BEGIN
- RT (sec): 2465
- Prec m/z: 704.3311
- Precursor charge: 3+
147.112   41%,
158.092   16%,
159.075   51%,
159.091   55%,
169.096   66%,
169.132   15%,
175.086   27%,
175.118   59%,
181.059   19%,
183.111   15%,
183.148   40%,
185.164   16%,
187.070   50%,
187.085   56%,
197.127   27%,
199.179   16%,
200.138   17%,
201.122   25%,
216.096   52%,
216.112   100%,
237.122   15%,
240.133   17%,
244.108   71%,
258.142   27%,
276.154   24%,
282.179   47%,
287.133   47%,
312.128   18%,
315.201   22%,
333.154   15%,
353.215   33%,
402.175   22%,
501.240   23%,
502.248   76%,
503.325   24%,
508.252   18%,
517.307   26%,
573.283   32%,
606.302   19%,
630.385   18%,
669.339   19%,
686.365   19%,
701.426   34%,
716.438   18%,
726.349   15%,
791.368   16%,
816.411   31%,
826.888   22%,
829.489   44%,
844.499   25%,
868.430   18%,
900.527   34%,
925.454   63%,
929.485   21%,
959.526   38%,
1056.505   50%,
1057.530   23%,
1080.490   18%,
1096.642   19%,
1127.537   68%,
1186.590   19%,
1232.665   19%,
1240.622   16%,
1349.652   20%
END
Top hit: GWSQAMTYEQIDKAPEEK
Probability: 99%
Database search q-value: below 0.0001 | Species: Phaeodactylum tricornutum | Residues the ladder does not order: G1-W2, S3-Q4, M6-T7, D12-K13, P15-E16
Annotated peaks:
147.112: y1
276.154: y2
502.248: y4
573.283: y5
816.411: y7
929.485: y8
1057.530: y9
1186.590: y10
1349.652: y11
791.368: y13 2+
826.888: y14 2+
244.108: b2
258.142: y2-H2O
216.112: a2
287.133: int. SQA
402.175: int. WSQ
159.091: immonium W
Probable co-eluting peptide: APIAMGYVETASAK, charge 2, m/z 704.86; its peaks: b2 169.096, b3 282.179, b4 353.215, y6 606.302, y8 868.430, y9 925.454, y11 1127.537, y12 1240.622

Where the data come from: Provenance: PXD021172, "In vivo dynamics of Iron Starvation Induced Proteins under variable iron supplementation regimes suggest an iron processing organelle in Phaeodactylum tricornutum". This one is from Phaeodactylum tricornutum. Experimental condition: material: cells. Cleavage enzyme: trypsin. Instrument used: Q Exactive Plus.